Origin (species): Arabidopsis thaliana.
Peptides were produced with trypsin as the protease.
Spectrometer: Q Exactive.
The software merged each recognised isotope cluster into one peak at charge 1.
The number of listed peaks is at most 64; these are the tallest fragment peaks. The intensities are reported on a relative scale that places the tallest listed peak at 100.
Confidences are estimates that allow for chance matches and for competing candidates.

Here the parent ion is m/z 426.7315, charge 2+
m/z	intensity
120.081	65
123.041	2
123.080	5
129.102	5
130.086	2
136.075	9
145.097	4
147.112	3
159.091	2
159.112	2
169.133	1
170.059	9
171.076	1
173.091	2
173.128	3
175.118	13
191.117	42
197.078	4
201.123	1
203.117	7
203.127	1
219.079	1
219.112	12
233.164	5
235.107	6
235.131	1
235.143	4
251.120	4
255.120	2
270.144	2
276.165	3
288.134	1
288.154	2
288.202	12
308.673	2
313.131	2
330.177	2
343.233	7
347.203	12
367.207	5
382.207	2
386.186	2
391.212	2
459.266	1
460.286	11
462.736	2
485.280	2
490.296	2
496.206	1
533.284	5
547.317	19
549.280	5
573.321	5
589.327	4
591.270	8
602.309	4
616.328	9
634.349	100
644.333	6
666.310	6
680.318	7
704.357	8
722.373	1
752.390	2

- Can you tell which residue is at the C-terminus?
  Arginine, R.

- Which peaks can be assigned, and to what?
  m/z 175.118: y1+ +R
m/z 276.165: y2+ +T
m/z 347.203: y3+ +A
m/z 460.286: y4+ +L
m/z 547.317: y5+ +S
m/z 634.349: y6+ +S
m/z 391.212: y7++ +F
m/z 219.112: b2+ +AF
m/z 330.177: y3-NH3+
m/z 308.673: y6-H2O++
m/z 382.207: y7-H2O++
m/z 288.134: b3-H2O+
m/z 191.117: a2+
m/z 145.097: internal AT-CO
m/z 173.091: internal AT
m/z 173.128: internal SL-CO
m/z 201.123: internal SL
m/z 235.107: internal FS
m/z 270.144: internal SSL-H2O
m/z 288.154: internal SSL
m/z 120.081: Imm-F

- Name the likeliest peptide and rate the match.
  * AFSSLATR: 0.99